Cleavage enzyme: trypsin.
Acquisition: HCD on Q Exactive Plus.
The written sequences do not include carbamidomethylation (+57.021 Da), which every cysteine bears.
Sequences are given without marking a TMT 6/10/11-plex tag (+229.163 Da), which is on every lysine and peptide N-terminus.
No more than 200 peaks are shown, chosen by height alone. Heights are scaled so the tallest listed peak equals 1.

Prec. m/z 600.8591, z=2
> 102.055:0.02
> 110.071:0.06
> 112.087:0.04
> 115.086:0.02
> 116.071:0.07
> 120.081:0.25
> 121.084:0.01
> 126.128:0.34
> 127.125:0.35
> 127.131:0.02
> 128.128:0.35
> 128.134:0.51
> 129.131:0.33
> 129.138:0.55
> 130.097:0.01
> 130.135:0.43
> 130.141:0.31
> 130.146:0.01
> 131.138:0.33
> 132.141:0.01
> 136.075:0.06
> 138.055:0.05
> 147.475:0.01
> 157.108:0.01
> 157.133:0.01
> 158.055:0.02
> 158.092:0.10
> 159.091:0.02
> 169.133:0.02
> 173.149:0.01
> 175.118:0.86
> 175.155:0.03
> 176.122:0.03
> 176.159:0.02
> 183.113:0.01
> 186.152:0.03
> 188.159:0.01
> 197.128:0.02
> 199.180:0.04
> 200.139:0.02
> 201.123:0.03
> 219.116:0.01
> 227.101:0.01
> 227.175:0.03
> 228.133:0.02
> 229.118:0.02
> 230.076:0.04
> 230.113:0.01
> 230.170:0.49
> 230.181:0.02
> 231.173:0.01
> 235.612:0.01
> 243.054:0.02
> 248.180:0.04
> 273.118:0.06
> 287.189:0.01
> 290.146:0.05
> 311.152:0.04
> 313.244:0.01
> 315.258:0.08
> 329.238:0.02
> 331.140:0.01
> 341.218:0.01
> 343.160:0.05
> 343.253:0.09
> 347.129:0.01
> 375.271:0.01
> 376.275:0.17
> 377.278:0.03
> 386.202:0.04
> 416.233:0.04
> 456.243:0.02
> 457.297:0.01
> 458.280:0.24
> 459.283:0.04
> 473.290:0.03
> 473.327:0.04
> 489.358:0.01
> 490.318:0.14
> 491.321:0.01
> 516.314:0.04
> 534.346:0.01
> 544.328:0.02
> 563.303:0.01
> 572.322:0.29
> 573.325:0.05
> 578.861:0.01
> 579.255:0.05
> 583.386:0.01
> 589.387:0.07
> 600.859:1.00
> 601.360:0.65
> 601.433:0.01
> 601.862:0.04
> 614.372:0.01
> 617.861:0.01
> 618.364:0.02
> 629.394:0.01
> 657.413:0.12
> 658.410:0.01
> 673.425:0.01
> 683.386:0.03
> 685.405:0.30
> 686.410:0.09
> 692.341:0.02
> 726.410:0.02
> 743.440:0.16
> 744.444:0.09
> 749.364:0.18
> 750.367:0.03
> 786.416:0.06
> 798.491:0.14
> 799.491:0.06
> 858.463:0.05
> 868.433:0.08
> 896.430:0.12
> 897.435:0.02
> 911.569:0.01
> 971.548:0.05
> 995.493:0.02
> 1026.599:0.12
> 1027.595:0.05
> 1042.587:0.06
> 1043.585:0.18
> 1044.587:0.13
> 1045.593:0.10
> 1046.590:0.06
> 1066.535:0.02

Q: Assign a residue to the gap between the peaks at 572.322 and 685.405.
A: The gap is 113.083, which matches leucine or isoleucine (L/I), residue mass 113.084.

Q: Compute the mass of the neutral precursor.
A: The neutral mass is 1199.704 Da, from (m/z − 1.00728) × 2.

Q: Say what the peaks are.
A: y1 +R 175.118, y2 +D 290.146, y4 +LL 516.314, y5 +I 629.394, y6 +N 743.440, y7 +D 858.463, b1 +L 343.253, b2 +D 458.280, b3 +N 572.322, b4 +I 685.405, b5 +L 798.491, b6 +L 911.569, b7 +D 1026.599, y1-H2O 157.108, y1-NH3 158.092, y2-NH3 273.118, y3-NH3 386.202, y6-NH3 726.410, a1 315.258, a3 544.328, a4 657.413, prec++ 600.859, IL-CO internal 199.180, NI-CO internal 200.139, LD-CO internal 201.123, IL internal 227.175, NI internal 228.133, LD internal 229.118, DN internal 230.076, NIL internal 341.218, DNI internal 343.160, DNIL internal 456.243, imm R-NH3 112.087, intact tag 230.170, reporter ion 126.128, reporter ion 127.125, reporter ion 127.131, reporter ion 128.128, reporter ion 128.134, reporter ion 129.131, reporter ion 129.138, reporter ion 130.135, reporter ion 130.141, reporter ion 130.146, reporter ion 131.138, reporter ion 13C 132.141, y1 13C 176.122, intact tag 13C 231.173, b2 13C 459.283, b3 13C 573.325, prec++ 13C 601.360, prec++ 13C2 601.862, a4 13C 658.410, b4 13C 686.410, y6 13C 744.444, b5 13C 799.491, b7 13C 1027.595

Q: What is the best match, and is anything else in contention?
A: LDNILLDR
P(correct): 0.99
Lower-ranked matches: -

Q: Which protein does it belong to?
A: Protein kinase C theta type (Prkcq, Q02111), residues 507 to 514.

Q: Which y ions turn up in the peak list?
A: y1, y2, y4, y5, y6 and y7.

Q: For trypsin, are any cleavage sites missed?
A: No.